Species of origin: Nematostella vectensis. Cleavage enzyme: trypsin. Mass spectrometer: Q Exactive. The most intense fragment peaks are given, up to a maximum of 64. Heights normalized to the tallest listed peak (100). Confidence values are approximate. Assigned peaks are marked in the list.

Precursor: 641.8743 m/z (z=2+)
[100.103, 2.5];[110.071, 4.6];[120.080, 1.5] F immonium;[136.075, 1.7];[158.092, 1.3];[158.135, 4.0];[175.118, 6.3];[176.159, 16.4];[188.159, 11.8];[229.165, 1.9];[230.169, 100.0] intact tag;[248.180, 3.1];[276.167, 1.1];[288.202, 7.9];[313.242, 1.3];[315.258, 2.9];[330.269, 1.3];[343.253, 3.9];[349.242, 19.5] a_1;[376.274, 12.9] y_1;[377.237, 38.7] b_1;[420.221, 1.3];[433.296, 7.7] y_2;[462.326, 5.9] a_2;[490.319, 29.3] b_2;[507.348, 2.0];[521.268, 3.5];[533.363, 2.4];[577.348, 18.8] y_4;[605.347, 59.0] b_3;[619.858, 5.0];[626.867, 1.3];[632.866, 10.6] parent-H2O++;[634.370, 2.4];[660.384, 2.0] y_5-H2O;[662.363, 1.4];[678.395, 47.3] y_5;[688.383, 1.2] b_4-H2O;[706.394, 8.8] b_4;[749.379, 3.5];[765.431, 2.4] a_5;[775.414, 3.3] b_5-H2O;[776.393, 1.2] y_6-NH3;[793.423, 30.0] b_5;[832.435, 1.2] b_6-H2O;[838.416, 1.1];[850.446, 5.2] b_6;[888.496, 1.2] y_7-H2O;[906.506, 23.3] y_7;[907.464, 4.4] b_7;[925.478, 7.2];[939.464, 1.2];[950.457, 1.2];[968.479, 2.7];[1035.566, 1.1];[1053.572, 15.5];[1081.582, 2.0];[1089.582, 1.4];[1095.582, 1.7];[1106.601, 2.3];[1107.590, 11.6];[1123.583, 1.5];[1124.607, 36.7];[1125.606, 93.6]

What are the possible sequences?
(+229.16)-FLDTSGGK(+229.16)
Reliability: confident, 99%

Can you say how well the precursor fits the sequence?
A theoretical m/z of 641.8740 puts the error at +0.5 ppm.

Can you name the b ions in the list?
b1, b2, b3, b4, b5, b6 and b7.

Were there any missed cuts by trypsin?
No missed cleavages.